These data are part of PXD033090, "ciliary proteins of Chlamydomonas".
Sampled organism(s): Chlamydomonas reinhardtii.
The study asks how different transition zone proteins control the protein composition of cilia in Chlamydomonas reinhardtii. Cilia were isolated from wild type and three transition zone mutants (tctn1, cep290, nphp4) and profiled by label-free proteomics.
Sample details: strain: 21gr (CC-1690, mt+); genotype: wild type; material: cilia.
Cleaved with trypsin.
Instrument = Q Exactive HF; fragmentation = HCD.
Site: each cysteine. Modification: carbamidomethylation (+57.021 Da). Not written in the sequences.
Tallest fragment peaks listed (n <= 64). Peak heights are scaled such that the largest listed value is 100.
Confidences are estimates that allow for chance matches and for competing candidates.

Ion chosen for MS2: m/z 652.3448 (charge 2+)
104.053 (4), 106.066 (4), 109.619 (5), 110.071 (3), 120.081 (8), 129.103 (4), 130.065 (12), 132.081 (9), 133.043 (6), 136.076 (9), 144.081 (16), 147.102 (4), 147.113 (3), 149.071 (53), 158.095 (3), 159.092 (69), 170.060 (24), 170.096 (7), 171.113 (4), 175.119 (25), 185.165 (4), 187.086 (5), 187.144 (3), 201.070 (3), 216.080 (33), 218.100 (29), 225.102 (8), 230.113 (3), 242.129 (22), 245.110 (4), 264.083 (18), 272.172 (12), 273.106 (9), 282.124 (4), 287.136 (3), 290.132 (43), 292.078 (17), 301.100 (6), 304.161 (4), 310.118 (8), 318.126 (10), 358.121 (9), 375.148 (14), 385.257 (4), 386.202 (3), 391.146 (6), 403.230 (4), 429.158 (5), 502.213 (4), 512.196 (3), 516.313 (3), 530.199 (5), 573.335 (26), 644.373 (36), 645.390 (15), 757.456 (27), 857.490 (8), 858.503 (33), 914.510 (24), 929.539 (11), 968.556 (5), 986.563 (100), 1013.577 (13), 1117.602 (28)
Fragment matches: 175.12 y1 | 304.16 y2 | 403.23 y3 | 516.31 y4 | 573.34 y5 | 644.37 y6 | 757.46 y7 | 858.50 y8 | 929.54 y9 | 986.56 y10 | 1117.60 y11 | 318.13 b2 | 375.15 b3 | 158.10 y1-NH3 | 287.14 y2-NH3 | 386.20 y3-NH3 | 968.56 y10-H2O | 290.13 a2 | 171.11 int(GL) | 230.11 int(GAT) | 104.05 Imm-M | 159.09 Imm-W
Hits:
  WMGATLAGLVER: 0.99
PTMs: none; Molecular formula: C58H94N16O16S; Calculated monoisotopic mass: 1302.6754 Da; Matched intensity: 51%